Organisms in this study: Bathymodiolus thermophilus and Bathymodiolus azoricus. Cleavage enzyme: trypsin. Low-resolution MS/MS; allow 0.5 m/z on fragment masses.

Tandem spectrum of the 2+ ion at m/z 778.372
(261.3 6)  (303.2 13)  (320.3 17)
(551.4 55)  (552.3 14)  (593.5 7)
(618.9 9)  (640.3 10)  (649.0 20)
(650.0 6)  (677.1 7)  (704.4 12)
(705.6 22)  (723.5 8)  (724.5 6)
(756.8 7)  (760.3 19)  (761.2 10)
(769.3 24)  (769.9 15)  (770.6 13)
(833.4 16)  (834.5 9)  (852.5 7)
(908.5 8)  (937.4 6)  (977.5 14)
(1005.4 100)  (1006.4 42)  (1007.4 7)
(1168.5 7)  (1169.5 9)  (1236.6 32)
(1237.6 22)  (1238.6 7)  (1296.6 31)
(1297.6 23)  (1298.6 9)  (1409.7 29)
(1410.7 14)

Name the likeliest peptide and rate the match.
1. YRPGTEEGDYQIK (prob. 0.99)

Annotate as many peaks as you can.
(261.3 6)[?]  (303.2 13)[b2-17]  (320.3 17)[b2]
(551.4 55)[y4]  (552.3 14)[y4 13C]  (593.5 7)[?]
(618.9 9)[y11^2+]  (640.3 10)[?]  (649.0 20)[b11^2+]
(650.0 6)[?]  (677.1 7)[?]  (704.4 12)[b6]
(705.6 22)[b12^2+]  (723.5 8)[y6]  (724.5 6)[?]
(756.8 7)[?]  (760.3 19)[?]  (761.2 10)[?]
(769.3 24)[prec-18^2+]  (769.9 15)[?]  (770.6 13)[?]
(833.4 16)[b7]  (834.5 9)[?]  (852.5 7)[y7]
(908.5 8)[?]  (937.4 6)[?]  (977.5 14)[?]
(1005.4 100)[b9]  (1006.4 42)[b9 13C]  (1007.4 7)[?]
(1168.5 7)[b10]  (1169.5 9)[?]  (1236.6 32)[y11]
(1237.6 22)[y11 13C]  (1238.6 7)[?]  (1296.6 31)[b11]
(1297.6 23)[b11 13C]  (1298.6 9)[?]  (1409.7 29)[b12]
(1410.7 14)[b12 13C]

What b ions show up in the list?
b2, b6, b7, b9, b10, b11 and b12.

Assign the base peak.
m/z 1005.4 is b9: the first 9 residues (YRPGTEEGD), charge 1+.

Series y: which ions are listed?
y4, y6, y7 and y11.